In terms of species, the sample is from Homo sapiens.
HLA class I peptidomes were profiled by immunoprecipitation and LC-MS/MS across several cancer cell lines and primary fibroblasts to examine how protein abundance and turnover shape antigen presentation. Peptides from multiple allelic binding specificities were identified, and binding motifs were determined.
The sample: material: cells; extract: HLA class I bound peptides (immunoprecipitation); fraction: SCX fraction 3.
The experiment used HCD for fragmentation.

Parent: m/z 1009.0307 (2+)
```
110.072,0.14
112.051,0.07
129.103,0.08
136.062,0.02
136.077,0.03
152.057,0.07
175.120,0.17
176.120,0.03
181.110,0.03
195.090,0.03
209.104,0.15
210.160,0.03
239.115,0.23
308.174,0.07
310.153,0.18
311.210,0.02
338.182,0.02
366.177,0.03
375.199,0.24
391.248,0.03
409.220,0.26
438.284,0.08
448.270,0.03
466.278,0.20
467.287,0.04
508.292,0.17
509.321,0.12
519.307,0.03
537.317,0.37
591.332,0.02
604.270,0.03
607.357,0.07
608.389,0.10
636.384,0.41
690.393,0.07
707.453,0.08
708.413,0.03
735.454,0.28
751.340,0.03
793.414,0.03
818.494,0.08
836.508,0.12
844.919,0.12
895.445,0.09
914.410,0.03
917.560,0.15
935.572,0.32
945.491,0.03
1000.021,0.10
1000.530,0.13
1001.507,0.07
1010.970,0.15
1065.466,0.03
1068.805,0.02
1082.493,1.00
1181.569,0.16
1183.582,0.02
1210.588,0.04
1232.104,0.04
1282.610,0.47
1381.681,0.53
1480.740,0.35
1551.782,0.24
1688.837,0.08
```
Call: KVTHAVVTVPAYFNDAQ(+0.98)R
Confidence: 99%
PTMs: deamidation on Q17; Chemical formula: C91H141N25O27; Mass error: +2.0 ppm; Explained intensity: 86%; Protein match: Endoplasmic reticulum chaperone BiP (HSPA5, P11021); Residues: 164-181; Taxon: Homo sapiens; Neutral mass: 2016.047 Da; Residues the ladder does not order: K1-V2, P10-A11, N14-D15, A16-Q17
Peak annotations: 1082.493 (y9); 1381.681 (y12); 1282.610 (y11); 636.384 (b6); 537.317 (b5); 1480.740 (y13); 935.572 (b9); 735.454 (b7); 409.220 (int VTHA); 1551.782 (y14); 375.199 (y3); 239.115 (int TH); 466.278 (b4); 310.153 (int THA); 175.120 (y1); 1181.569 (y10); 917.560 (b9-H2O); 209.104 (int HA); 110.072 (immonium H); 1000.530 (precursor-NH3++); 844.919 (y15++); 509.321 (a5); 836.508 (b8); 608.389 (a6); 1000.021 (precursor-H2O++); 895.445 (y16++); 1688.837 (y15); 818.494 (b8-H2O); 438.284 (a4); 707.453 (a7); 308.174 (int HAV); 914.410 (y7); 210.160 (b2-H2O); 604.270 (y5); 448.270 (b4-H2O); 751.340 (y6); 136.077 (immonium Y); 519.307 (b5-H2O); 181.110 (int HA-CO); 1065.466 (y9-NH3); 338.182 (int VTH); 311.210 (b3-H2O)